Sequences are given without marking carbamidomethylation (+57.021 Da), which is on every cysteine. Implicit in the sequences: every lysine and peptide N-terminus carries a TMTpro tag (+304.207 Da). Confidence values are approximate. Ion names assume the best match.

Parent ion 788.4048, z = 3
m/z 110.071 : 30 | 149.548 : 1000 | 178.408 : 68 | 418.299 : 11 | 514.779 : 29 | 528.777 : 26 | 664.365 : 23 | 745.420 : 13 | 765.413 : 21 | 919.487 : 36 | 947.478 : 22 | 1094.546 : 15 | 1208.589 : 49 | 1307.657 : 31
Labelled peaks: 110.07 immonium H, 418.30 b1, 528.78 b7^2, 664.37 b3, 745.42 y7, 765.41 b4, 919.49 b6, 947.48 y9, 1094.55 y10, 1208.59 y11, 1307.66 y12
Likeliest peptide: IMDTPGHVNFSDEVTAGLR (near certain, 99%)
Formula: C96[13C]7H164N26[15N]2O33S; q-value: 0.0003; From protein: 116 kDa U5 small nuclear ribonucleoprotein component (EFTUD2, Q15029); Protein positions: 202-220; Species: Homo sapiens; Measured neutral mass: 2362.193 Da; Residues whose order the peaks leave open: M2-D3, P5-G6, S11-D12, E13-R19

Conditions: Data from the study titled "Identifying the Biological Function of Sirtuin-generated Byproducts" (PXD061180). Source species: Homo sapiens. Recorded for this sample: strain: HCT116; material: cell lysate; extract: soluble fraction after 48-58 °C heat gradient; multiplexed treatments: water control, O-acetyl-ADP-ribose, ADP-ribose, nicotinamide, NAD, AMP (1 mM each). Enzyme: trypsin. These are HCD spectra acquired on Orbitrap Fusion Lumos.